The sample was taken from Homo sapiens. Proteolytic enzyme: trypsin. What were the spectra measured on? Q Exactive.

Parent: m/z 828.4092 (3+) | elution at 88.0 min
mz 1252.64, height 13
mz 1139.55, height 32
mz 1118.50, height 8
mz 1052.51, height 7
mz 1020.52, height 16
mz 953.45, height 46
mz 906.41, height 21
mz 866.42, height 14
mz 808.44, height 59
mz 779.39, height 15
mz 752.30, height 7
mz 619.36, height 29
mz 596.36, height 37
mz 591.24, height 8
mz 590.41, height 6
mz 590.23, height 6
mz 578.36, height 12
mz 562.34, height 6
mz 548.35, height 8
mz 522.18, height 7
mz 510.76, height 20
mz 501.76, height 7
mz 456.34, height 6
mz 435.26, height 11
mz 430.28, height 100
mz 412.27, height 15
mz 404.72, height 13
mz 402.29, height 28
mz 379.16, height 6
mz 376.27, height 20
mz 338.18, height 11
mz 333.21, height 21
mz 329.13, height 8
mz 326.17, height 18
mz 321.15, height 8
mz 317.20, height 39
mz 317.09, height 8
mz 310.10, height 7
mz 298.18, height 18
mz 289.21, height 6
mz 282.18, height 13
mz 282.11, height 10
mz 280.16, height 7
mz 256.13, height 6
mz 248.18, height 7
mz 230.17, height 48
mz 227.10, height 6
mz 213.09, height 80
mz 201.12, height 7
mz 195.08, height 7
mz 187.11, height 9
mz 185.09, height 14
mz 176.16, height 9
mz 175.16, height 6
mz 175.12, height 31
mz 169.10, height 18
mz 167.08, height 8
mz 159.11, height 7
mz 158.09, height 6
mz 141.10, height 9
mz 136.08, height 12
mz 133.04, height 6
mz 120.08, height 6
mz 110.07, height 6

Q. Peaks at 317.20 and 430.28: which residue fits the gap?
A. That is a gap of 113.08, so it matches leucine or isoleucine (L/I) (residue mass 113.08).

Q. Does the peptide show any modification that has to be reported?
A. Yes, list a TMT 6/10/11-plex tag on the N-terminus, phosphorylation on S4 and carbamidomethylation on C15.

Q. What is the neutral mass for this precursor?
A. 2482.206 Da, calculated as (m/z − 1.00728) × 3.

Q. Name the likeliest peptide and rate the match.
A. [+229.1629]-SLPS[+79.9663]PDPDILSVSSC[+57.0215]PALYR
Match probability: 0.99
Could also be: -

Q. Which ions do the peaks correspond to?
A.
- y1+, 175.12
- y2+, 338.18
- y5+, 619.36
- y6+, 779.39
- y7+, 866.42
- y8+, 953.45
- y9+, 1052.51
- y10+, 1139.55
- y11+, 1252.64
- b1+, 317.20
- b2+, 430.28
- b6+, 906.41
- b8+, 1118.50
- y1-NH3+, 158.09
- y2-NH3+, 321.15
- b2-H2O+, 412.27
- b4-H3PO4+, 596.36
- b6-H3PO4+, 808.44
- b8-H3PO4+, 1020.52
- a1+, 289.21
- a2+, 402.29
- int. PA-CO, 141.10
- int. SV-CO, 159.11
- int. PA, 169.10
- int. PD-CO, 185.09
- int. SV, 187.11
- int. LS, 201.12
- int. PD, 213.09
- int. PAL, 282.18
- int. PDI, 326.17
- int. C[+57.0215]PA, 329.13
- C(cam) immonium, 133.04
- Y immonium, 136.08
- intact tag, 230.17

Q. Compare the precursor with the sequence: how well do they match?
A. The calculated m/z comes out at 828.4079, for an error of +1.6 ppm.

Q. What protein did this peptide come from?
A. Stromal interaction molecule 2 (STIM2, Q9P246), residues 553 to 572.

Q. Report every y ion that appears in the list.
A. y1, y2, y5, y6, y7, y8, y9, y10 and y11.

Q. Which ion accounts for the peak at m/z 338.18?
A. m/z 338.18 corresponds to y2+, i.e. the last 2 residues (YR), charge 1+.